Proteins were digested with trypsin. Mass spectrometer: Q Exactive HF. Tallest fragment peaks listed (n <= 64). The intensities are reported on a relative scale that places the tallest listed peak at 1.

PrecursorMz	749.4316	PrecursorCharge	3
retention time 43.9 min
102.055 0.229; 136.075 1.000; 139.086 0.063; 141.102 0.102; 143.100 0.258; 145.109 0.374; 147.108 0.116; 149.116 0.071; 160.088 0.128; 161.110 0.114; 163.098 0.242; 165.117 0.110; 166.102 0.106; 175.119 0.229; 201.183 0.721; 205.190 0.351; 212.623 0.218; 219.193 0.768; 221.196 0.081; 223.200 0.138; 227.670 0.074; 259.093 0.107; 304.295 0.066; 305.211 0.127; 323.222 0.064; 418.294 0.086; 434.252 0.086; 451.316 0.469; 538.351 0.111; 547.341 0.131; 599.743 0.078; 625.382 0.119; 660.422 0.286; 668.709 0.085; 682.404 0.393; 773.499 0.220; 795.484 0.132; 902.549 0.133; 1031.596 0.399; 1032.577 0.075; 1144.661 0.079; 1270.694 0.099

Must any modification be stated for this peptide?
Yes - an iTRAQ 8-plex tag on the N-terminus and an iTRAQ 8-plex tag on K15.

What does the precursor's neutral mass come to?
First m/z − 1.00728, then × 3: 2245.273 Da.

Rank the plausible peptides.
[+304.2054]-ELLLEELGSYLGSSK[+304.2054] - very high

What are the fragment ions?
mz,ion
102.055,imm(E)
136.075,imm(Y)
259.093,int EE
305.211,intact tag
434.252,b1
451.316,y1
538.351,y2
547.341,b2
625.382,y3
660.422,b3
682.404,y4
773.499,b4
795.484,y5
902.549,b5
1031.596,b6
1144.661,b7

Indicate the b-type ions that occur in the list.
b1, b2, b3, b4, b5, b6 and b7.

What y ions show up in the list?
y1, y2, y3, y4 and y5.